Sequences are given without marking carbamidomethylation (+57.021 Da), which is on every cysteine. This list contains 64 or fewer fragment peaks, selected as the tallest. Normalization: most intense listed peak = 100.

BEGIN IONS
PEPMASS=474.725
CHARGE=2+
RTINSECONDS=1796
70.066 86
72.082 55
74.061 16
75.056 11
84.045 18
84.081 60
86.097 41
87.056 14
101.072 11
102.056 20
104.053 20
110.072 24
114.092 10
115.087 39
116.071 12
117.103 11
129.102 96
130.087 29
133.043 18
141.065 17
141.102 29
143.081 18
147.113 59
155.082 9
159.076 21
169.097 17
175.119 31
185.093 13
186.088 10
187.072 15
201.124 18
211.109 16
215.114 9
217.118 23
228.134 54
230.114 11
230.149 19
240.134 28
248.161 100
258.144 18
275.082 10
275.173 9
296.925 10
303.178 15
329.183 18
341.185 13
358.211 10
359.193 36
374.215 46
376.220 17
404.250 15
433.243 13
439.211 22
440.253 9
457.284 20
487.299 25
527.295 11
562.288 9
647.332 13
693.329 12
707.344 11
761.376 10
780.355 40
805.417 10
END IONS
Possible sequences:
1. APSMEGTAGK	confident
PTMs: none
Elemental formula: C38H65N11O15S
Bond coverage: 8 of 9
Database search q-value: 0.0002
Protein: Disks large-associated protein 4 (Dlgap4, B1AZP2)
Organism: Mus musculus
Observed mass: 947.435 Da
Explained peaks: y1 147.113, y3 275.173, y4 376.220, y5 433.243, y6 562.288, y7 693.329, y8 780.355, y9²⁺ 439.211, b2 169.097, y1-H2O 129.102, y1-NH3 130.087, y3-NH3 258.144, y4-H2O 358.211, y4-NH3 359.193, a2 141.102, a3 228.134, int. GTA 230.114, P immonium 70.066, T immonium 74.061, E-H2O immonium 84.045, K-NH3 immonium 84.081, E immonium 102.056, M immonium 104.053

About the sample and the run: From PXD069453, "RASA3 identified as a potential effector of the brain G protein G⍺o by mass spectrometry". Sample source (organism): Mus musculus. The proteins underwent trypsin digestion. The instrument was Q Exactive Plus.